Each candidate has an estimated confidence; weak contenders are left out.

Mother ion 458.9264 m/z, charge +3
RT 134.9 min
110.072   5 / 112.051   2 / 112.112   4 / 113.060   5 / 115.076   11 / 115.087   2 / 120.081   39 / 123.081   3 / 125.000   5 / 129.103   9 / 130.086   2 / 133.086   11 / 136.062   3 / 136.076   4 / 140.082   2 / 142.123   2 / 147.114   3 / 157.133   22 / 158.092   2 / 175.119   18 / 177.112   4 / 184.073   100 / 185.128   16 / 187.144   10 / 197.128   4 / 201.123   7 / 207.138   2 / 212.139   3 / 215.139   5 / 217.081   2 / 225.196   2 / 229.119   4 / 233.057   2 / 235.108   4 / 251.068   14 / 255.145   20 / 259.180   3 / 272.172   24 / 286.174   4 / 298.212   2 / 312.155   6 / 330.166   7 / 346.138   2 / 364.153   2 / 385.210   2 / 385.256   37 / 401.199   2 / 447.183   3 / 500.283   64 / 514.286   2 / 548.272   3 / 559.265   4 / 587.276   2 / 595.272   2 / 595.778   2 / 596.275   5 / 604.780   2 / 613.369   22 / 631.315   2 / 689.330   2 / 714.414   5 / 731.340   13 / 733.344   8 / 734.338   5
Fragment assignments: 175.119 = y1 | 272.172 = y2 | 385.256 = y3 | 500.283 = y4 | 613.369 = y5 | 714.414 = y6 | 185.128 = b2 | 298.212 = b3 | 514.286 = b5 | 158.092 = y1-NH3 | 255.145 = y2-NH3 | 157.133 = a2 | 187.144 = LT-CO internal | 197.128 = LT-H2O internal | 201.123 = ID-CO internal | 215.139 = LT internal | 217.081 = TD internal | 229.119 = ID internal | 286.174 = ALT internal | 312.155 = LTD-H2O internal | 330.166 = LTD internal | 346.138 = TDF-H2O internal | 364.153 = TDF internal | 120.081 = imm. F
Candidates:
- LALTDFTIDIPR: 99%
Formula: C63H103N15O19 | Precursor error: +1.4 ppm | Matched intensity: 56% | Bonds covered: 9 of 11 | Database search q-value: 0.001 | From protein: Large ribosomal subunit protein eL14 domain-containing protein (D9Q98_005736, A0A9D4YW79) | Position in protein: 54-65

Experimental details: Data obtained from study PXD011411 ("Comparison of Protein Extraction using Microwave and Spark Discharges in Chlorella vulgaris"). Taxon: Chlorella vulgaris. Experimental condition: material: whole cells; treatment: spark discharge; extract: pellet; time: directly processed. Cleaved with trypsin. Instrument: Q Exactive, HCD.